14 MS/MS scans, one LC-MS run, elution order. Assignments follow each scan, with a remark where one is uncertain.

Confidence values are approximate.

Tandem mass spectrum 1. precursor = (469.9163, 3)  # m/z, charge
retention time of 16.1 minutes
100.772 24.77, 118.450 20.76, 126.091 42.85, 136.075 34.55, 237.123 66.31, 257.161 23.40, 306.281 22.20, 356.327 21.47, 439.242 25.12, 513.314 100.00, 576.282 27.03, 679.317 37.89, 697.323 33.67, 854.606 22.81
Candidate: EGRPQEPTPAK[+42.0106]R
Estimated confidence: uncertain
Precursor neutral mass: 1406.727 Da
Assignments: 126.091 is immonium K(ac)-NH3, 257.161 is y4²⁺, 439.242 is GRPQ internal, 513.314 is y4, 679.317 is b6-H2O, 697.323 is b6

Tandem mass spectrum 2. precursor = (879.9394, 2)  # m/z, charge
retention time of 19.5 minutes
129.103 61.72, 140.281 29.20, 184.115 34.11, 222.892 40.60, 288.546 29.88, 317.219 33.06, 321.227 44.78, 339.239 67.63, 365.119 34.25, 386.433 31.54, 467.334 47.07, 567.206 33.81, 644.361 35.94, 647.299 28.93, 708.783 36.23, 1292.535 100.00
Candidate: KPLKPC[+57.0215]C[+57.0215]AC[+57.0215]PETK[+42.0106]K
Estimated confidence: probable
Calculated mass: 1757.8627 Da; Share of listed intensity explained: 57%; From protein: Cytochrome c oxidase copper chaperone (Cox17, P56394); Precursor neutral mass: 1757.864 Da
Assignments: 129.103 is y1-H2O, 317.219 is y2, 321.227 is b3-H2O, 339.239 is b3, 467.334 is b4, 644.361 is y5, 1292.535 is y10

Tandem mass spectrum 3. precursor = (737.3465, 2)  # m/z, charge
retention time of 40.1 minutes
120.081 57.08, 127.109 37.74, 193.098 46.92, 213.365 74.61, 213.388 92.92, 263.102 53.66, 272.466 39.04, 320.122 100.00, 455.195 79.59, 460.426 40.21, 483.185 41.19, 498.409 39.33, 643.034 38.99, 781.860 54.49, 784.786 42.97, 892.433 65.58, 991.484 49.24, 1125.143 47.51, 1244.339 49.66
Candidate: FDGYVSDSATNK[+42.0106]K
Estimated confidence: probable
Calculated mass: 1472.6783 Da; Share of listed intensity explained: 38%; From protein: Long-chain fatty acid transport protein 1 (Slc27a1, Q60714); Precursor neutral mass: 1472.678 Da
Assignments: 120.081 is immonium F, 263.102 is b2, 320.122 is b3, 455.195 is a4, 483.185 is b4, 892.433 is y8

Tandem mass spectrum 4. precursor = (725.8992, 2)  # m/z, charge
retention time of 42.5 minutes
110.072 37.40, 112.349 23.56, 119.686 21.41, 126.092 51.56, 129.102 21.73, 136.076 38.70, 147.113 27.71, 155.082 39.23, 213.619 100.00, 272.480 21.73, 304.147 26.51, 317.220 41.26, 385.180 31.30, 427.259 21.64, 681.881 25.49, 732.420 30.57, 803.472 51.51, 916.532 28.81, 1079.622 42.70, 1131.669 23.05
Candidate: ATAGAYIASQTVK[+42.0106]K
Estimated confidence: probable
Calculated mass: 1449.7827 Da; Share of listed intensity explained: 53%; From protein: Proteasome subunit beta type-5 (Psmb5, O55234); Precursor neutral mass: 1449.784 Da
Assignments: 126.092 is immonium K(ac)-NH3, 129.102 is y1-H2O, 136.076 is immonium Y, 147.113 is y1, 155.082 is b2-H2O, 317.220 is y2, 732.420 is y6, 803.472 is y7, 916.532 is y8, 1079.622 is y9

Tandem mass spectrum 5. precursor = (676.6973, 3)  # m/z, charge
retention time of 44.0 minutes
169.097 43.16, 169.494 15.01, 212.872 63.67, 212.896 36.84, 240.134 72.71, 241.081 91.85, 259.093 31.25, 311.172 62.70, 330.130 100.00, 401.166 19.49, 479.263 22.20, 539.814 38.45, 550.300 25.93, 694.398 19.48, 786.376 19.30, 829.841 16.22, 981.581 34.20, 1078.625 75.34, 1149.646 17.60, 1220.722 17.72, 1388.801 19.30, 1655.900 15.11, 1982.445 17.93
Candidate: [+42.0106]-SEAAPAAPAAAPPAEKAPAK[+42.0106]K
Estimated confidence: uncertain
Alternatives: [+42.0106]-SEAAPAAPAAAPPAEK[+42.0106]APAKK [outside chance]
From protein: Histone H1.2 (H1-2, P15864); Precursor neutral mass: 2027.070 Da
Assignments, assuming the first: 169.097 is AP internal, 240.134 is AAP internal, 241.081 is b2-H2O, 259.093 is b2, 311.172 is AAPA internal, 330.130 is b3, 401.166 is b4, 479.263 is PAAPAA internal, 539.814 is y10²⁺, 981.581 is y9, 1078.625 is y10, 1149.646 is y11, 1220.722 is y12, 1388.801 is y14

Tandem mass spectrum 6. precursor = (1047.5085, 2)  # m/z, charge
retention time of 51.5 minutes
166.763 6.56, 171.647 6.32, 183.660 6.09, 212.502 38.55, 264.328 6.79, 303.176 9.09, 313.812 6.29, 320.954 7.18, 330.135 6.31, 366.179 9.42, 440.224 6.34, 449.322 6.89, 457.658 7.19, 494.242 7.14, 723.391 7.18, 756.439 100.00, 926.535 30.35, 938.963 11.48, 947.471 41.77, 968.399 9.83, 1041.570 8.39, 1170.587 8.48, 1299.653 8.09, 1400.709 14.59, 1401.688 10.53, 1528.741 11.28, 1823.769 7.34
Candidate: EAPGPNGATEEDGIPSK[+42.0106]VQR
Estimated confidence: probable
Calculated mass: 2093.0025 Da; Share of listed intensity explained: 61%; From protein: Choline-phosphate cytidylyltransferase A (Pcyt1a, P49586); Precursor neutral mass: 2093.002 Da
Assignments: 303.176 is y2, 366.179 is PGPN internal, 756.439 is y6, 926.535 is y8, 938.963 is y18-NH3²⁺, 947.471 is y18²⁺, 1041.570 is y9, 1299.653 is y11, 1400.709 is y12, 1528.741 is y14

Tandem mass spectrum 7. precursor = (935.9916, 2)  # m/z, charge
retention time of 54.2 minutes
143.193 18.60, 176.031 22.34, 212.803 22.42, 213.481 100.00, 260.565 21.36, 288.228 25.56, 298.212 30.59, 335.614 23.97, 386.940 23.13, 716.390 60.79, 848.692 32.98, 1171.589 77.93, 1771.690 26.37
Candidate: ALLATETPEASAPGTSGK[+42.0106]K
Estimated confidence: uncertain
Alternatives: ALLATETPEASAPGTSGKK[+42.0106] [outside chance]
Precursor neutral mass: 1869.969 Da
Assignments, assuming the first: 298.212 is b3, 716.390 is y7, 1171.589 is y12

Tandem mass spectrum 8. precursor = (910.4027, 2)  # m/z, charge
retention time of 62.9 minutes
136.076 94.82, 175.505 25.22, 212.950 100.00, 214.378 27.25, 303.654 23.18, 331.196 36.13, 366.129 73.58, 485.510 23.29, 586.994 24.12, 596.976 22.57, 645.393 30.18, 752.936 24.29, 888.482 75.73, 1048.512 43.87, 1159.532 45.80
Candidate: SDYMFQC[+57.0215]GADGSK[+42.0106]ALK
Estimated confidence: probable
Alternatives: SDYMFQC[+57.0215]GADGSKALK[+42.0106] [outside chance]
Calculated mass: 1818.7917 Da; Share of listed intensity explained: 54%; Precursor neutral mass: 1818.791 Da
Assignments, assuming the first: 136.076 is immonium Y, 366.129 is b3, 645.393 is y6, 888.482 is y9, 1048.512 is y10, 1159.532 is y11-NH3

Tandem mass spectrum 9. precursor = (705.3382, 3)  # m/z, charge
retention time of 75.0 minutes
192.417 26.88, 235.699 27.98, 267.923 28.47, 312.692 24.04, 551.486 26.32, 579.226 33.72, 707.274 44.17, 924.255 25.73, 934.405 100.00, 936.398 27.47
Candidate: AAAYSK[+42.0106]LGNYVGAVQDC[+57.0215]ER
Estimated confidence: uncertain
Precursor neutral mass: 2112.993 Da
Assignments: 579.226 is y4, 707.274 is y5, 934.405 is y8

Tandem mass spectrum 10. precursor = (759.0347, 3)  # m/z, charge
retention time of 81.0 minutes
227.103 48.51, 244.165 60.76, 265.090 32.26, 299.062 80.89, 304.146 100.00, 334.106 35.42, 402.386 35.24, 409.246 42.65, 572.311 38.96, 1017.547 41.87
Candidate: DAM[+15.9949]LENQTPELFQDVNK[+42.0106]PK
Estimated confidence: uncertain
Precursor neutral mass: 2274.082 Da
Assignments: 244.165 is y2, 334.106 is b3, 1017.547 is y8

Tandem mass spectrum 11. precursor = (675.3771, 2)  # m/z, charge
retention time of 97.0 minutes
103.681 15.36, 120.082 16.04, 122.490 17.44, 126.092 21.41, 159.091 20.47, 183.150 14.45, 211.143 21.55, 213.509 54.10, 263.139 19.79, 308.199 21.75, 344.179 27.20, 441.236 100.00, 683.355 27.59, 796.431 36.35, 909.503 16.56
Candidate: HFIDK[+42.0106]LLPPID
Estimated confidence: probable
Calculated mass: 1348.7391 Da; Share of listed intensity explained: 65%; From protein: Acyl-protein thioesterase 1 (Lypla1, P97823); Precursor neutral mass: 1348.740 Da
Assignments: 120.082 is immonium F, 126.092 is immonium K(ac)-NH3, 183.150 is LP-CO internal, 211.143 is LP internal, 344.179 is y3, 441.236 is y4, 683.355 is b5, 796.431 is b6, 909.503 is b7

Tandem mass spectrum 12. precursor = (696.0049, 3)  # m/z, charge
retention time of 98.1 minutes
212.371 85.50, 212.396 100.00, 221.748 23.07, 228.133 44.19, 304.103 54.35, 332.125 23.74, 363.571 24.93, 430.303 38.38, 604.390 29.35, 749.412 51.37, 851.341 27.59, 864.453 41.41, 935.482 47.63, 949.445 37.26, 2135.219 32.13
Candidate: LNMEAINYMAADGDFK[+42.0106]IK
Estimated confidence: probable
Calculated mass: 2084.9911 Da; Share of listed intensity explained: 43%; From protein: Galectin-1 (Lgals1, P16045); Precursor neutral mass: 2084.993 Da
Assignments: 228.133 is b2, 332.125 is MEA internal, 430.303 is y3, 749.412 is y6, 864.453 is y7, 935.482 is y8, 949.445 is b8

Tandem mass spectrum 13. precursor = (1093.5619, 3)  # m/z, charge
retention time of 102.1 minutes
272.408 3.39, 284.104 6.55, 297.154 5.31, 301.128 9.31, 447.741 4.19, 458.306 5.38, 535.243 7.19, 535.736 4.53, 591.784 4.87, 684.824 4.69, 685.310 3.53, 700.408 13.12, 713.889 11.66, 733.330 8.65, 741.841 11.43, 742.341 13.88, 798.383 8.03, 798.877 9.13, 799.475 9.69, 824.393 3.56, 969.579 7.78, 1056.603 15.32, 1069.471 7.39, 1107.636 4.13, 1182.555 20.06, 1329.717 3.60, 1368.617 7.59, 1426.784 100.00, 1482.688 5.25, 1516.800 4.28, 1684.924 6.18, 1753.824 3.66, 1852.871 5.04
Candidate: TGPFAEHSNQLWNISAVPSWSK[+42.0106]VNQGLIR
Estimated confidence: probable
Calculated mass: 3277.6632 Da; Share of listed intensity explained: 84%; From protein: Serine/threonine-protein phosphatase 2A activator (Ptpa, P58389); Precursor neutral mass: 3277.664 Da
Assignments: 301.128 is WN internal, 458.306 is y4, 535.243 is b10²⁺, 591.784 is b11²⁺, 684.824 is b12²⁺, 700.408 is y6, 713.889 is y12²⁺, 733.330 is b13-NH3²⁺, 741.841 is b13²⁺, 742.341 is b13²⁺ iso1, 798.383 is b14²⁺, 799.475 is y7, 969.579 is y8, 1056.603 is y9, 1069.471 is b10, 1182.555 is b11, 1329.717 is y11, 1368.617 is b12, 1426.784 is y12, 1482.688 is b13, 1753.824 is b16, 1852.871 is b17

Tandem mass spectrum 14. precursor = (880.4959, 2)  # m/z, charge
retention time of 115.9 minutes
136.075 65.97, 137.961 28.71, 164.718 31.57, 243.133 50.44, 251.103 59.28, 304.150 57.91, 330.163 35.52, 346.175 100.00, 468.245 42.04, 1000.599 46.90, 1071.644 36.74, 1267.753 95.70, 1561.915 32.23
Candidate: YSLEPVAAELK[+42.0106]SLLGK
Estimated confidence: favoured
Alternatives: YSLEPVAAELKSLLGK[+42.0106] [outside chance]
From protein: Phosphoglycerate kinase 1 (Pgk1, P09411); Precursor neutral mass: 1758.977 Da
Assignments, assuming the first: 136.075 is immonium Y, 243.133 is LE internal, 251.103 is b2, 346.175 is b3-H2O, 468.245 is PVAAE internal, 1000.599 is y9, 1071.644 is y10, 1267.753 is y12

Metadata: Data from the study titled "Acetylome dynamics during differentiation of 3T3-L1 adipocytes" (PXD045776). Source species: Mus musculus. The study follows how protein lysine acetylation changes during differentiation of mouse 3T3-L1 preadipocytes into mature adipocytes. Cells were sampled at the start of differentiation (day 0), an intermediate stage (day 5) and a terminal stage (day 10) in triplicate, and acetylated peptides were enriched and quantified label-free. Sample details: strain: 3T3-L1; material: differentiating adipocyte cells; extract: acetyl-lysine peptide immunoaffinity enrichment. enzyme=trypsin. The experiment used Q Exactive HF as its mass spectrometer.